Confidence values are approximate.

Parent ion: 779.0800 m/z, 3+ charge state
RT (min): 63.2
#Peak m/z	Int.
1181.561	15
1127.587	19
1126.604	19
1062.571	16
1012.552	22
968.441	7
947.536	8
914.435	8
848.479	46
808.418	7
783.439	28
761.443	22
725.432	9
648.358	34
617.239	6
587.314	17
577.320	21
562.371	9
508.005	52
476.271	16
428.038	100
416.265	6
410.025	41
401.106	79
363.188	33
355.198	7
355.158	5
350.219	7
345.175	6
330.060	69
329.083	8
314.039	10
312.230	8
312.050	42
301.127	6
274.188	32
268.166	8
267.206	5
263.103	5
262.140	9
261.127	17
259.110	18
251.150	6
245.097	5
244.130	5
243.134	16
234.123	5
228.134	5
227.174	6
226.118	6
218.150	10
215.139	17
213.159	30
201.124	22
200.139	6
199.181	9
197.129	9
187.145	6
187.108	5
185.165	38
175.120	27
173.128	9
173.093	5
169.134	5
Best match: VLVIHYTADNFDVSLATLTDK (very strong)
Monoisotopic mass: 2334.2107 Da | Precursor error: +3.2 ppm | Matched intensity: 32% | Neutral mass: 2334.218 Da
Labelled peaks: y8 848.479, a2 185.165, y6 648.358, y3 363.188, b2 213.159, b9 1012.552, y7 761.443, y5 577.320, b10 1126.604, y4 476.271, y10 1062.571, y2 262.140, b5 562.371, b6 725.432, y9 947.536, b3 312.230, internal VIH 350.219, y3-H2O 345.175, y3-H2O++ 173.093, y2-H2O 244.130

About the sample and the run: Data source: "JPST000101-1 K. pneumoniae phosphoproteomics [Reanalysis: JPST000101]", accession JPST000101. Sample organism: Klebsiella pneumoniae. Recorded for this sample: extract: phosphopeptide enrichment. The protein sample was treated with trypsin for digestion. MS instrument: TripleTOF 5600.